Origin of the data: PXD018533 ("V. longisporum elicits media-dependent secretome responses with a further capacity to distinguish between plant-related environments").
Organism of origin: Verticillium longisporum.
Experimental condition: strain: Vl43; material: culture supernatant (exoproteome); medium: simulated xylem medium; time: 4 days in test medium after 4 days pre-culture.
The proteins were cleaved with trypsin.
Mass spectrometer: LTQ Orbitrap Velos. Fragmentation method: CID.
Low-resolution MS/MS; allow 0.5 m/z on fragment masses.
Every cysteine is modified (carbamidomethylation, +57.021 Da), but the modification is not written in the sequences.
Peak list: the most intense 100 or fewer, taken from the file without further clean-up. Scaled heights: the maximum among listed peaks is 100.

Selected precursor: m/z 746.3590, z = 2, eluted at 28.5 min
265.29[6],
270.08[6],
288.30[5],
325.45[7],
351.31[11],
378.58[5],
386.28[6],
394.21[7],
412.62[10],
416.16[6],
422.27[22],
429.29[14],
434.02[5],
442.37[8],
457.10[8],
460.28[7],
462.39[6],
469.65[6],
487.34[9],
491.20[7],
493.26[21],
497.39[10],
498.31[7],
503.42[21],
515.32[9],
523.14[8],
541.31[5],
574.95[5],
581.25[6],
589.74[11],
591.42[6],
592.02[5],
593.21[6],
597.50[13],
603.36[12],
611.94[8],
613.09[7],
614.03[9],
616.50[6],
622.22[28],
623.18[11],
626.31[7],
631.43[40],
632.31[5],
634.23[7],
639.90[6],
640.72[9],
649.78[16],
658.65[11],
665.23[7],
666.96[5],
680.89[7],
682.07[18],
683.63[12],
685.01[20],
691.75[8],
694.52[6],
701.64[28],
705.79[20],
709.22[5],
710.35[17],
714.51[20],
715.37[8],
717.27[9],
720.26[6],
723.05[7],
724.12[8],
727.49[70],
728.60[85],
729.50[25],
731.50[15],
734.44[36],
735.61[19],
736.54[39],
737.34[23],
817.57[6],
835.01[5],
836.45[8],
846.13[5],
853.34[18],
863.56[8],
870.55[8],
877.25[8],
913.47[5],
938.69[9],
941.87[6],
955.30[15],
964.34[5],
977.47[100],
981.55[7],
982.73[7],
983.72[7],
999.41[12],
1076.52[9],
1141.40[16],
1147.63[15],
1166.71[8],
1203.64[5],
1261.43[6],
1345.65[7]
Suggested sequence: TENAVNQLEAAGM[+15.9949]K, probability 0.99
Modified residues: oxidation on M13
Elemental formula: C60H102N18O24S
Intensity explained: 28%
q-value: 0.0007
Peak labels: y3 at 351.31; b4 at 416.16; y4 at 422.27; a5 at 487.34; y5 at 493.26; b5-H2O at 497.39; b5 at 515.32; y6 at 622.22; y6 M+1 at 623.18; y12(2+) at 631.43; b8-NH3 at 853.34; y8 at 863.56; b8 at 870.55; y9 at 977.47; b9-H2O at 981.55; b9 at 999.41; y10 at 1076.52; b11 at 1141.40; y11 at 1147.63; b13 at 1345.65